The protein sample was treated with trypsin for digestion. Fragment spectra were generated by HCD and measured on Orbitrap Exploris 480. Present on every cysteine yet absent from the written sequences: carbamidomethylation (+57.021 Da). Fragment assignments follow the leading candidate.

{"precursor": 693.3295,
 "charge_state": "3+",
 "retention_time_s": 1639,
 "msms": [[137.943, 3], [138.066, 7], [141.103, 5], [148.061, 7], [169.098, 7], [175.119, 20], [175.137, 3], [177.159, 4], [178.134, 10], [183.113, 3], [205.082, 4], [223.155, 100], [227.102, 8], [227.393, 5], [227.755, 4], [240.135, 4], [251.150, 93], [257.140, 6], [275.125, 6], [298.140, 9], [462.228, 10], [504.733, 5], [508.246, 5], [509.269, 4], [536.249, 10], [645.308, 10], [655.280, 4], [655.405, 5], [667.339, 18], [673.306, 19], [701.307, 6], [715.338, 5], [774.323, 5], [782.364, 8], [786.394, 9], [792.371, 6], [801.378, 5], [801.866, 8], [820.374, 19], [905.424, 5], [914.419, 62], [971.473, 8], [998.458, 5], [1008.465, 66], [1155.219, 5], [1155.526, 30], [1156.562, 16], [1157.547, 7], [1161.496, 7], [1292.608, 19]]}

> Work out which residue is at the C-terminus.
Arginine [R].

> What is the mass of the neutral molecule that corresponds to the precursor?
The m/z less the proton mass (1.00728), all multiplied by 3, is 2076.967 Da.

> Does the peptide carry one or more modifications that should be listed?
No, there is none to report.

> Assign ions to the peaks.
mz,ion
223.155,a2
251.150,b2
1008.465,y8
914.419,y15(2+)
1155.526,y9
175.119,y1
673.306,internal-PEATHH
1292.608,y10
667.339,y5
536.249,internal-PEATH
462.228,b8(2+)
298.140,internal-PEA
786.394,b7
782.364,y6
227.102,internal-PE
792.371,y13-H2O(2+)
275.125,internal-HH
801.378,y13(2+)
715.338,y11(2+)
504.733,y8(2+)
905.424,b8-H2O

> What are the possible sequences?
HLPEATHHFPEDYITDR 99%